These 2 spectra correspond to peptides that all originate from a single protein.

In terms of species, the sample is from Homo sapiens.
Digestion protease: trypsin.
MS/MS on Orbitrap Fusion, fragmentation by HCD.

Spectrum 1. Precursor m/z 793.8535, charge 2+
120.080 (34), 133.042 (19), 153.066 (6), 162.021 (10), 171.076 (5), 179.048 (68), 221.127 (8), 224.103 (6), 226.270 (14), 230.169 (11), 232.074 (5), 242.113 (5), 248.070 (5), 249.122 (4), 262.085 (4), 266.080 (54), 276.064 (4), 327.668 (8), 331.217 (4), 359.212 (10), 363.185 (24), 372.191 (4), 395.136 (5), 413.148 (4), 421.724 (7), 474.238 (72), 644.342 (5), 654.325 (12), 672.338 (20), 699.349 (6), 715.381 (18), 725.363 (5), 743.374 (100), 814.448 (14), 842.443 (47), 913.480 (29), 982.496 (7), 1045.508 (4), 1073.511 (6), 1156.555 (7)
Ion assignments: y1+ = 179.048; y2+ = 266.080; y3+ = 413.148; b1+ = 359.212; b2+ = 474.238; b4+ = 672.338; b5+ = 743.374; b6+ = 842.443; b7+ = 913.480; b8+ = 1073.511; y2-H2O+ = 248.070; y3-H2O+ = 395.136; b4-H2O+ = 654.325; b5-H2O+ = 725.363; b9-H2O+ = 1156.555; a1+ = 331.217; a4+ = 644.342; a5+ = 715.381; a6+ = 814.448; a8+ = 1045.508; TF-CO internal = 221.127; AC[Carbamidomethyl] internal = 232.074; TF internal = 249.122; C[Carbamidomethyl]T internal = 262.085; Imm-F = 120.080; Imm-C(cam) = 133.042; intact tag = 230.169
Ranked matches:
- [TMT6plex]-EDPTAVAC[Carbamidomethyl]TFSC[Carbamidomethyl] - confident, 99%

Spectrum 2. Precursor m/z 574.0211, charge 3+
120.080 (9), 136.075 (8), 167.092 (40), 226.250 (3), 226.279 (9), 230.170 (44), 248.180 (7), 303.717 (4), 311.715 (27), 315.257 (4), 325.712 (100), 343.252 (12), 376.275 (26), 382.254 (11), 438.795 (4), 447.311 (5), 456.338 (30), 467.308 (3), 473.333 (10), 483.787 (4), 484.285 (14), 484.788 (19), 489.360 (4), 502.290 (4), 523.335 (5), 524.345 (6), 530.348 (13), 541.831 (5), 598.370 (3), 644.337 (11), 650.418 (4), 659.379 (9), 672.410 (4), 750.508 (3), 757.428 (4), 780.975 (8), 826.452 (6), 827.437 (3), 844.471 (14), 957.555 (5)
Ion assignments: y1+ = 376.275; y3+ = 530.348; y6+ = 844.471; y7+ = 957.555; b1+ = 343.252; b2+ = 456.338; b3+ = 650.418; b3++ = 325.712; b4++ = 382.254; b5++ = 438.795; b6++ = 467.308; y6-NH3+ = 827.437; a1+ = 315.257; intact tag = 230.170
Ranked matches:
- [TMT6plex]-ILH[Carbamidomethyl]LLGQEGPK[TMT6plex] - probable, 90%

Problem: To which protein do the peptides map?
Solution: Coatomer subunit gamma-1 (COPG1, Q9Y678).

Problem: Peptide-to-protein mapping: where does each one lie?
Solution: ILHLLGQEGPK (455-465), EDPTAVACTFSC (715-726).

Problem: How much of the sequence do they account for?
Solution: Coverage by residue: 23 of 874 (3%).